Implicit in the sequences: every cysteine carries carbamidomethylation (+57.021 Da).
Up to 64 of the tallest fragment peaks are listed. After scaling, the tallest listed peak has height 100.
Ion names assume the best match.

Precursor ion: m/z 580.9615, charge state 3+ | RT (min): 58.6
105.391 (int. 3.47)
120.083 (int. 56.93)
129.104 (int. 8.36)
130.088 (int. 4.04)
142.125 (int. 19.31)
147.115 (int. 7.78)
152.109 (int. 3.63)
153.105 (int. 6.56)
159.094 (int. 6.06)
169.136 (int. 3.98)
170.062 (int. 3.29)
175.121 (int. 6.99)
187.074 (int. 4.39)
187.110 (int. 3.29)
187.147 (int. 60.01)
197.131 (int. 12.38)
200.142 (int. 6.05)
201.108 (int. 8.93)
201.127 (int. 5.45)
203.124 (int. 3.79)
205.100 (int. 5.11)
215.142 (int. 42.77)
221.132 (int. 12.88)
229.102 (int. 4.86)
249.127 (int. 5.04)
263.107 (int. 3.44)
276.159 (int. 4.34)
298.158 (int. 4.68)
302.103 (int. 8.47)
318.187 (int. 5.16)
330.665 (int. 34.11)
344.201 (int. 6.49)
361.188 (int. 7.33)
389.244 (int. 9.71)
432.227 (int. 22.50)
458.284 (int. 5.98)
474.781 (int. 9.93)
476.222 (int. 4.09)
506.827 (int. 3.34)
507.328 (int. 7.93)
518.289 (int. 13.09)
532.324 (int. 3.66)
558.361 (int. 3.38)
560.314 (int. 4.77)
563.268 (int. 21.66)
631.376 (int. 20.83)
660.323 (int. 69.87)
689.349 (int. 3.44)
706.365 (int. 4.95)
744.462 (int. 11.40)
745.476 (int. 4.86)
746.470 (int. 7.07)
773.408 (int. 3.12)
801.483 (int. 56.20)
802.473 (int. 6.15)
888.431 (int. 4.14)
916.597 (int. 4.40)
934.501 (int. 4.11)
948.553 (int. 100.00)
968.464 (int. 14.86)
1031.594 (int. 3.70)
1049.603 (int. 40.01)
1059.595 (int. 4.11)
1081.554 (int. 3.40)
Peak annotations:
* 120.083 = F immonium
* 159.094 = W immonium
* 175.121 = y1
* 298.158 = b2-NH3
* 330.665 = y6++
* 361.188 = y3
* 432.227 = y4
* 476.222 = b7-NH3++
* 563.268 = y5
* 660.323 = y6
* 706.365 = b5
* 773.408 = y7
* 888.431 = y8
* 968.464 = b7
* 1081.554 = b8
Peptide call: WKYDLFDLPMAGER
Estimated confidence: confident
PTMs: none
Elemental formula: C81H117N19O22S
Monoisotopic mass: 1739.8341 Da
Share of listed intensity explained: 31%
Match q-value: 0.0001
Taxon: Brochothrix thermosphacta
Precursor neutral mass: 1739.863 Da
Order taken from the database: W1-L5, G12-E13
Likely also present: ITFGLIELEK/2 at m/z 581.85, with y1 147.115, b2 215.142, y2 276.159, y3 389.244, y4 518.289, b5 532.324, y5 631.376, y6 744.462, y7 801.483, y8 948.553, y9 1049.603

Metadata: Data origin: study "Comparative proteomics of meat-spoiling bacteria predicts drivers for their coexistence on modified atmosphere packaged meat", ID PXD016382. Conditions of this sample: material: bacterial cells; medium: meat simulation medium; time: exponential growth phase. The peptides come from proteins digested with trypsin. The instrument in this experiment was Q Exactive HF-X; ions were fragmented by HCD.